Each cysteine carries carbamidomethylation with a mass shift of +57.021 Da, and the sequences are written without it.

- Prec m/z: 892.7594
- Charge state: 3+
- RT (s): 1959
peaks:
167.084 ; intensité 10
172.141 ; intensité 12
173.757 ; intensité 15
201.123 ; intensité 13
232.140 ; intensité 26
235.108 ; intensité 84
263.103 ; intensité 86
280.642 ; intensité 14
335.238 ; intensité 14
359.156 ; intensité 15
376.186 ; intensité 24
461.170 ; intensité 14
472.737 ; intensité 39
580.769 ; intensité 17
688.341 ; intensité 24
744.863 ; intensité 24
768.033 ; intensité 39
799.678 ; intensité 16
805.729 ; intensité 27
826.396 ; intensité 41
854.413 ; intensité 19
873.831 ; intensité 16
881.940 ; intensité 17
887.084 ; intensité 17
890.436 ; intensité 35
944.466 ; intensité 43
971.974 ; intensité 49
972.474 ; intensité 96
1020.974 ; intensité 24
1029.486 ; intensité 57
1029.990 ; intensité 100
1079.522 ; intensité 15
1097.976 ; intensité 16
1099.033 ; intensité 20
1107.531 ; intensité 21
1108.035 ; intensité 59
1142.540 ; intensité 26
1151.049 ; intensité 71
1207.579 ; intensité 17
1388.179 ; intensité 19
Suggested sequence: DFISGVDYKYNTITDAQNRNEGR
Reliability: confident
Mods: none
Chemical formula: C114H174N34O41
Monoisotopic mass: 2675.2576 Da
Matched intensity: 73%
From protein: Uncharacterized protein (Fjoh_0601, A5FMD1)
Protein's organism: Flavobacterium johnsoniae
Neutral mass: 2675.256 Da
Annotated peaks: 201.123 (int IS), 232.140 (y2), 235.108 (a2), 263.103 (b2), 359.156 (int SGVD), 376.186 (b3), 472.737 (y8^2), 580.769 (y10^2), 744.863 (y13^2), 826.396 (y14^2), 854.413 (y22^3), 887.084 (parent-NH3^3), 890.436 (y15^2), 944.466 (y8), 971.974 (y16^2), 972.474 (y16^2 M+1), 1020.974 (y17-NH3^2), 1029.486 (y17^2), 1029.990 (y17^2 M+1), 1107.531 (y19^2), 1142.540 (y10-H2O), 1151.049 (y20^2), 1207.579 (y21^2)

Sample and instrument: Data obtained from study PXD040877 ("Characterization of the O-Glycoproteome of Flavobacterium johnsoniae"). Organism(s): Flavobacterium johnsoniae UW101. Enzyme used for proteolysis: trypsin. Instrument: Orbitrap Fusion Lumos.